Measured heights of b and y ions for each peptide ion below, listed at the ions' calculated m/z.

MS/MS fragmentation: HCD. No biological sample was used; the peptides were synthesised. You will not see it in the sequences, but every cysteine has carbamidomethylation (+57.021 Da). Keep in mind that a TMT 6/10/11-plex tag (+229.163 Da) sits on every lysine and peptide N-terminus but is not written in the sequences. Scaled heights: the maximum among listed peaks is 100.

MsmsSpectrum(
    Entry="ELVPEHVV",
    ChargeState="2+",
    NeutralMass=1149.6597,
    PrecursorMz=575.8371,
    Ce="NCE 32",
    mz=[217.155, 354.214, 359.213, 467.763, 472.297, 517.298, 571.365, 580.309, 797.461, 934.520],
    ab=[3, 5, 1, 100, 5, 19, 28, 3, 39, 3],
    assignment=["y2", "y3", "b1", "b6++", "b2", "b7++", "b3", "y5", "b5", "b6"]
)

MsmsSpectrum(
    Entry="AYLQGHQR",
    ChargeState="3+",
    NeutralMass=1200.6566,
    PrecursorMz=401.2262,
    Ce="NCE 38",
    mz=[175.119, 220.622, 249.133, 301.207, 303.178, 440.236, 464.271, 497.258, 577.355, 625.316, 705.413, 762.435],
    ab=[32, 15, 4, 67, 22, 13, 100, 37, 20, 11, 3, 3],
    assignment=["y1", "y3++", "y4++", "b1", "y2", "y3", "b2", "y4", "b3", "y5", "b4", "b5"]
)

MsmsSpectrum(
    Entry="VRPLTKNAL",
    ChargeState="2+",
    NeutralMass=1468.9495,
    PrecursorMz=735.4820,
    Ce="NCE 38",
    mz=[329.239, 485.340, 571.366, 577.395, 634.416, 669.935, 674.440, 775.488, 985.624],
    ab=[46, 92, 38, 38, 92, 62, 23, 31, 100],
    assignment=["b1", "b2", "y8++", "b6++", "b7++", "b8++", "y4", "y5", "y7"]
)

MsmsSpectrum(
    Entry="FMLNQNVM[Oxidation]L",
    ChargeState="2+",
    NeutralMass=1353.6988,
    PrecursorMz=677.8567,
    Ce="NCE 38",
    mz=[132.102, 279.137, 377.239, 378.206, 508.279, 621.363, 735.406, 863.465, 977.508, 1076.576],
    ab=[2, 56, 30, 5, 100, 82, 67, 54, 78, 11],
    assignment=["y1", "y2", "b1", "y3", "b2", "b3", "b4", "b5", "b6", "b7"]
)

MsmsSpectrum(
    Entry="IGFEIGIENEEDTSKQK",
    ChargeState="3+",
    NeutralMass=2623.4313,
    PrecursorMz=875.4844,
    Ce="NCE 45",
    mz=[343.254, 376.276, 400.276, 431.300, 474.816, 504.334, 525.340, 547.344, 582.853, 647.374, 676.387, 789.471, 846.492, 861.592, 948.624, 959.576, 1049.672, 1088.619, 1202.662, 1293.741],
    ab=[48, 49, 49, 4, 4, 22, 9, 46, 2, 3, 100, 19, 48, 4, 5, 8, 7, 4, 2, 2],
    assignment=["b1", "y1", "b2", "y3++", "y4++", "y2", "y5++", "b3", "y6++", "y7++", "b4", "b5", "b6", "y3", "y4", "b7", "y5", "b8", "b9", "y7"]
)

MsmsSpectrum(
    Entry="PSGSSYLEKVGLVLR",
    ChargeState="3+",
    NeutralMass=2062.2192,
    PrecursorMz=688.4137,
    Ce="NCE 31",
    mz=[175.119, 288.203, 387.271, 414.255, 471.276, 500.355, 507.355, 557.377, 558.308, 571.877, 628.419, 645.341, 656.445, 704.398, 709.950, 753.466, 753.932, 782.443, 796.982, 808.404, 825.493, 838.985, 869.009, 888.519, 921.488, 945.061, 1013.703, 1050.531, 1142.746, 1255.830],
    ab=[84, 4, 4, 5, 4, 3, 52, 21, 4, 10, 10, 15, 15, 41, 4, 11, 38, 42, 8, 19, 21, 63, 18, 78, 10, 100, 8, 22, 7, 4],
    assignment=["y1", "y2", "y3", "b2", "b3", "y4", "y7++", "y5", "b4", "y8++", "y9++", "b5", "y6", "b9++", "y10++", "y11++", "b10++", "b11++", "y12++", "b6", "y13++", "b12++", "y14++", "b13++", "b7", "b14++", "y7", "b8", "y8", "y9"]
)

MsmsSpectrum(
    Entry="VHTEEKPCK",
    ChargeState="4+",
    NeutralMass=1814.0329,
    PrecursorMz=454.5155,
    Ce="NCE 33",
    mz=[233.652, 284.176, 317.183, 329.239, 348.698, 376.276, 394.901, 413.219, 466.298, 495.812, 536.306, 560.333, 591.848, 624.855, 633.359, 675.379],
    ab=[48, 17, 86, 33, 21, 67, 68, 38, 50, 38, 34, 62, 51, 58, 100, 37],
    assignment=["b2++", "b3++", "y3++", "b1", "b4++", "y1", "b6+++", "b5++", "b2", "y4++", "y2", "y5++", "b6++", "y6++", "y3", "y7++"]
)

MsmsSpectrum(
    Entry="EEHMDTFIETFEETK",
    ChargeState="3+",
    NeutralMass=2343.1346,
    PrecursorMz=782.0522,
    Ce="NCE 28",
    mz=[313.161, 359.213, 376.276, 378.681, 436.195, 477.323, 486.718, 488.255, 560.253, 606.366, 616.795, 625.314, 681.316, 731.840, 735.409, 756.355, 871.382, 882.477, 972.429, 983.525, 1112.567, 1119.498, 1225.651, 1232.582, 1361.625],
    ab=[16, 4, 41, 8, 66, 52, 100, 11, 57, 58, 24, 28, 25, 10, 71, 11, 20, 46, 14, 41, 33, 22, 10, 10, 10],
    assignment=["b3++", "b1", "y1", "b4++", "b5++", "y2", "b6++", "b2", "b7++", "y3", "b8++", "b3", "b9++", "b10++", "y4", "b4", "b5", "y5", "b6", "y6", "y7", "b7", "y8", "b8", "b9"]
)

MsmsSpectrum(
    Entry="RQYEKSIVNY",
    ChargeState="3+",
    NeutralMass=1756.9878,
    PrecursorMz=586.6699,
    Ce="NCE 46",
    mz=[182.081, 193.639, 257.669, 296.124, 339.200, 386.271, 403.722, 514.330, 582.351, 625.867, 677.393, 682.409, 806.436],
    ab=[51, 18, 13, 14, 6, 64, 42, 16, 64, 87, 14, 19, 100],
    assignment=["y1", "b1++", "b2++", "y2", "b3++", "b1", "b4++", "b2", "b5++", "b6++", "b3", "b7++", "b4"]
)

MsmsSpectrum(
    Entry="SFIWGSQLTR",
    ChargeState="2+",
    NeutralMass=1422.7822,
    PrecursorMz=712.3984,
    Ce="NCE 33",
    mz=[175.119, 276.167, 317.202, 389.251, 464.271, 517.309, 577.355, 604.341, 661.363, 763.434, 820.456, 847.442, 907.488, 960.526, 1035.546, 1107.595, 1148.630, 1249.678],
    ab=[74, 11, 66, 7, 78, 5, 100, 8, 45, 43, 24, 78, 18, 35, 33, 38, 16, 21],
    assignment=["y1", "y2", "b1", "y3", "b2", "y4", "b3", "y5", "y6", "b4", "b5", "y7", "b6", "y8", "b7", "y9", "b8", "b9"]
)

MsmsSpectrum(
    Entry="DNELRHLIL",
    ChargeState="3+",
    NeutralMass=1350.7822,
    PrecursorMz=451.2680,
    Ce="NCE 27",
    mz=[132.102, 245.186, 345.197, 382.761, 429.238, 497.767, 554.309, 588.283, 610.851],
    ab=[6, 5, 1, 1, 5, 55, 100, 4, 21],
    assignment=["y1", "y2", "b1", "y6++", "b5++", "b6++", "b7++", "b3", "b8++"]
)

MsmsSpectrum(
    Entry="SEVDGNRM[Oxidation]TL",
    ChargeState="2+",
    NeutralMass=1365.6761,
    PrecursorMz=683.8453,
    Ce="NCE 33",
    mz=[233.150, 317.202, 380.185, 446.245, 494.256, 536.286, 545.313, 567.774, 618.298, 660.340, 707.350, 717.362, 822.377, 831.405, 921.446, 987.506, 1050.488],
    ab=[6, 8, 2, 15, 26, 2, 11, 7, 8, 100, 49, 4, 3, 5, 4, 2, 2],
    assignment=["y2", "b1", "y3", "b2", "b7++", "y4", "b3", "b8++", "b9++", "b4", "y6", "b5", "y7", "b6", "y8", "b7", "y9"]
)

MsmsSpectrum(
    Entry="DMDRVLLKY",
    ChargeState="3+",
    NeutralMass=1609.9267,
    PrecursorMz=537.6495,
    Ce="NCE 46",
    mz=[182.081, 345.197, 374.186, 423.721, 476.238, 480.263, 510.842, 536.805, 539.339, 591.265, 633.876, 652.423, 747.366, 765.507, 864.576, 959.518, 1072.602],
    ab=[4, 59, 26, 3, 34, 9, 10, 5, 56, 100, 13, 41, 3, 26, 19, 4, 4],
    assignment=["y1", "b1", "b4++", "b5++", "b2", "b6++", "y6++", "b7++", "y2", "b3", "y8++", "y3", "b4", "y4", "y5", "b6", "b7"]
)